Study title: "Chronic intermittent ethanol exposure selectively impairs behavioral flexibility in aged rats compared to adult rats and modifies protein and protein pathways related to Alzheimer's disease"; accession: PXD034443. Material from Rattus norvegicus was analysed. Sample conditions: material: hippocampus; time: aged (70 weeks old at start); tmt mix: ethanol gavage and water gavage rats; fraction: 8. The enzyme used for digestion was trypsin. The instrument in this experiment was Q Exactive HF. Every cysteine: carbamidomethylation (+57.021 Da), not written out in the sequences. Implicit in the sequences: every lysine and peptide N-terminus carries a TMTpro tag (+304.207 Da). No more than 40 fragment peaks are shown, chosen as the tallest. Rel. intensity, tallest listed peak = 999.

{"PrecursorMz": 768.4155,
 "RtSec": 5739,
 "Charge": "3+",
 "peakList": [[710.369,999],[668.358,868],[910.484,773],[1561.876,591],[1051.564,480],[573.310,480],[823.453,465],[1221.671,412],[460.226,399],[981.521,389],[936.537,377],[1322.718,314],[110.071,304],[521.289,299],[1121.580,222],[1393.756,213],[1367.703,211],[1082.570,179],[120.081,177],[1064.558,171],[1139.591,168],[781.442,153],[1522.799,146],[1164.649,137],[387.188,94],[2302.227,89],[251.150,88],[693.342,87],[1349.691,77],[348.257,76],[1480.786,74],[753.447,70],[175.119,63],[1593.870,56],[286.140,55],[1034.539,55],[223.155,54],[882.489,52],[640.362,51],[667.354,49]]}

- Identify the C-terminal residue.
  R, arginine.

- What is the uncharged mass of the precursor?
  (m/z − 1.00728) × 3 = 2302.225 Da.

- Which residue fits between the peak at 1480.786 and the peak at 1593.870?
  Gap: 113.084 | Match: leucine or isoleucine (L/I) | Residue mass: 113.084

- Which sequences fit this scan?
  TDFLEATGLDLLHLGNNR (confidence 99%)

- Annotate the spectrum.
  175.119  y1 +R
460.226  y4 +GNN
573.310  y5 +L
710.369  y6 +H
823.453  y7 +L
936.537  y8 +L
1051.564  y9 +D
1164.649  y10 +L
1221.671  y11 +G
1322.718  y12 +T
1393.756  y13 +A
1522.799  y14 +E
521.289  b2 +TD
668.358  b3 +F
781.442  b4 +L
910.484  b5 +E
981.521  b6 +A
1082.570  b7 +T
1139.591  b8 +G
1367.703  b10 +LD
1480.786  b11 +L
1593.870  b12 +L
693.342  y6-NH3
1034.539  y9-NH3
1064.558  b7-H2O
1121.580  b8-H2O
1349.691  b10-H2O
640.362  a3
753.447  a4
882.489  a5
223.155  LH-CO internal
251.150  LH internal
286.140  GLD internal
387.188  TGLD internal
110.071  imm. H
120.081  imm. F

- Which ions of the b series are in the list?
  b2, b3, b4, b5, b6, b7, b8, b10, b11 and b12.

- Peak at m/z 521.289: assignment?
  m/z 521.289 is labelled b2, which refers to the first 2 residues (TD), charge 1+.